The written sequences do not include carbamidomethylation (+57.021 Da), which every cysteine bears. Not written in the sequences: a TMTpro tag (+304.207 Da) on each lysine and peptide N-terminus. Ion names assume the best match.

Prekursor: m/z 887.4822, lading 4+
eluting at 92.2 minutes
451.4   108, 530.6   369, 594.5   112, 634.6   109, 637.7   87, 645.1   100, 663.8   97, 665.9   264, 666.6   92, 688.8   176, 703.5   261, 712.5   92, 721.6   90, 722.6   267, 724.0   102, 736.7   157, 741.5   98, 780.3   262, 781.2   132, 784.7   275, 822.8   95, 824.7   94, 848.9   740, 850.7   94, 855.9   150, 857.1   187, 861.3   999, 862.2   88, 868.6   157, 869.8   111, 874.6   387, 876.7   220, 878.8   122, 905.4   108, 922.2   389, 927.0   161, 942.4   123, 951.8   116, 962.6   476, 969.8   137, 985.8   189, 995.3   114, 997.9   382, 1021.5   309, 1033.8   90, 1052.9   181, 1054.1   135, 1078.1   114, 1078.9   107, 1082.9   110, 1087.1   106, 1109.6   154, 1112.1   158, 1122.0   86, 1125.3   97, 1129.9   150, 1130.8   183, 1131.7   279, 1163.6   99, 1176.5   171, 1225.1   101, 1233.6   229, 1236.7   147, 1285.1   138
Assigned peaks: y12++ 722.6 | y14++ 848.9 | y15++ 905.4 | y17++ 997.9 | b3 634.6 | b5 868.6 | b15++ 995.3 | b16++ 1052.9 | b20+++ 922.2 | y20+++ or y8 784.7 | b5 M+1 869.8
Sequences that fit: {"TEVSFTLNEDLANIHDIGGKPASVSAPR": "99%"}
Modified residues: only the fixed ones; Share of listed intensity explained: 24%; Protein: General transcription factor IIF subunit 2 (GTF2F2, P13984); Species: Homo sapiens; Stretches of unproven order: T1-V3, S4-F5, T6-L11, A12-N13, I17-K20, P21-R28

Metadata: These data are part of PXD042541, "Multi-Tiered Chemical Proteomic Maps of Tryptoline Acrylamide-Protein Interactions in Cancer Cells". Species of origin: Homo sapiens. Experimental condition: strain: Ramos; material: cells. Proteins were digested with trypsin. Ion dissociation was performed by CID. The fragment scans are low resolution (about ±0.5 m/z).